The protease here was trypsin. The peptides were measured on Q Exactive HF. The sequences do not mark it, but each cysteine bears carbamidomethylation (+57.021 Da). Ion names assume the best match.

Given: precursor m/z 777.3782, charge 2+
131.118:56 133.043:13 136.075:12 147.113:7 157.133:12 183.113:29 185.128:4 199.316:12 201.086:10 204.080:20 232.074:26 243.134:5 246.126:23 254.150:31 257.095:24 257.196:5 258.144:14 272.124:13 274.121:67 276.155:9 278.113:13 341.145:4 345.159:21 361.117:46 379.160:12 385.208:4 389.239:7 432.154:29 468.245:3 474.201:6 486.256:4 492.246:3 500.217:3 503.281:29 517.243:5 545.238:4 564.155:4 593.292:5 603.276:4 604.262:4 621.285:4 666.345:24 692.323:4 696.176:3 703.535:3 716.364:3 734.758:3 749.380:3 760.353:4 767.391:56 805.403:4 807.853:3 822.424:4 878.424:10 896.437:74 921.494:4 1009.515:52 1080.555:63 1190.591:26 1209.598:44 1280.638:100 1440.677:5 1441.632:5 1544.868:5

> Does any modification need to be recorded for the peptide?
No reportable modification.

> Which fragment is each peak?
147.113 (y1 +K) | 276.155 (y2 +E) | 389.239 (y3 +I) | 503.281 (y4 +N) | 666.345 (y5 +Y) | 767.391 (y6 +T) | 896.437 (y7 +E) | 1009.515 (y8 +L) | 1080.555 (y9 +A) | 1209.598 (y10 +E) | 1280.638 (y11 +A) | 1440.677 (y12 +C) | 274.121 (b2 +IC) | 345.159 (b3 +A) | 474.201 (b4 +E) | 545.238 (b5 +A) | 258.144 (y2-H2O) | 486.256 (y4-NH3) | 749.380 (y6-H2O) | 878.424 (y7-H2O) | 246.126 (a2) | 517.243 (a5) | 157.133 (int(AL-CO)) | 185.128 (int(AL)) | 201.086 (int(AE)) | 204.080 (int(CA-CO)) | 232.074 (int(CA)) | 243.134 (int(LE)) | 272.124 (int(AEA)) | 278.113 (int(YN)) | 361.117 (int(CAE)) | 379.160 (int(TYN)) | 385.208 (int(AEAL)) | 432.154 (int(CAEA)) | 492.246 (int(TYNI)) | 133.043 (immonium C(cam)) | 136.075 (immonium Y)

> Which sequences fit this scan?
#1 ICAEALETYNIEK: 99%

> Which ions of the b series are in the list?
b2, b3, b4 and b5.

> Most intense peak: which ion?
The ion at m/z 1280.638 is y11, corresponding to the last 11 residues (AEALETYNIEK), charge 1+.

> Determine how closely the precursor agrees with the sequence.
Theory gives m/z 777.3794; the error is then -1.6 ppm.